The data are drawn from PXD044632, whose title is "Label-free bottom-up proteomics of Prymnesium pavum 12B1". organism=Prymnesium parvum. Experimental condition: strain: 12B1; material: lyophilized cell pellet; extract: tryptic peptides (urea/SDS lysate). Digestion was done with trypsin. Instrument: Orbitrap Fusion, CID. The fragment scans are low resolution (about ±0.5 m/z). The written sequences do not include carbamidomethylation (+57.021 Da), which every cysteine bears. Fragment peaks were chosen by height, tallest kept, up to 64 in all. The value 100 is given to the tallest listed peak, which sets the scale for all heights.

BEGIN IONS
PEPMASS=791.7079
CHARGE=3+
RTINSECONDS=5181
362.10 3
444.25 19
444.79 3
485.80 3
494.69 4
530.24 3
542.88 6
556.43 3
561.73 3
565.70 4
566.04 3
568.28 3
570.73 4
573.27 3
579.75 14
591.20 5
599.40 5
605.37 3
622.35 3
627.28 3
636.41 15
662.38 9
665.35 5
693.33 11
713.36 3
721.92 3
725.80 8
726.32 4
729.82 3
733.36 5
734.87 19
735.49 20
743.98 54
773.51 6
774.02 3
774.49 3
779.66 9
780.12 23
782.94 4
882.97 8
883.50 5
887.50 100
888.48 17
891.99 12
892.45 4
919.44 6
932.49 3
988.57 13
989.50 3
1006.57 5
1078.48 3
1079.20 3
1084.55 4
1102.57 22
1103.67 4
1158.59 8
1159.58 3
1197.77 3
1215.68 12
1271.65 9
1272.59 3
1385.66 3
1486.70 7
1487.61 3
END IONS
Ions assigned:
605.37: y4
662.38: y5 +G
733.36: y6 +A
887.50: y8 +PG
444.25: y8 2+
988.57: y9 +T
1102.57: y10 +N
1215.68: y11 +I
891.99: y16 2+
1006.57: y18 2+ +TQ
362.10: b4
591.20: b6 +TQ
530.24: b10 2+
1158.59: b11 +V
579.75: b11 2+
1271.65: b12 +I
636.41: b12 2+
1385.66: b13 +N
1486.70: b14 +T
743.98: b14 2+
773.51: y7-NH3
1084.55: y10-H2O
599.40: y11-H2O 2+
573.27: b6-H2O
734.87: b14-H2O 2+
693.33: b13 2+ or y13 2+
888.48: y8 isotope
989.50: y9 isotope
1103.67: y10 isotope
1159.58: b11 isotope
1272.59: b12 isotope
1487.61: b14 isotope
Proposed sequence: CGGSTQPYHAVINTPGAGWMIR, secure
PTMs: only the fixed ones
Formula: C103H157N31O30S2
Precursor mass error: -5.7 ppm
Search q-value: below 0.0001
Protein match: Uncharacterized protein (AB1Y20_020492, A0AB34JZH5)
Taxon: Prymnesium parvum
Neutral mass: 2372.102 Da
Order not fixed by the main ion series: C1-S4, T5-Q6, P7-A10, P15-G16, W19-R22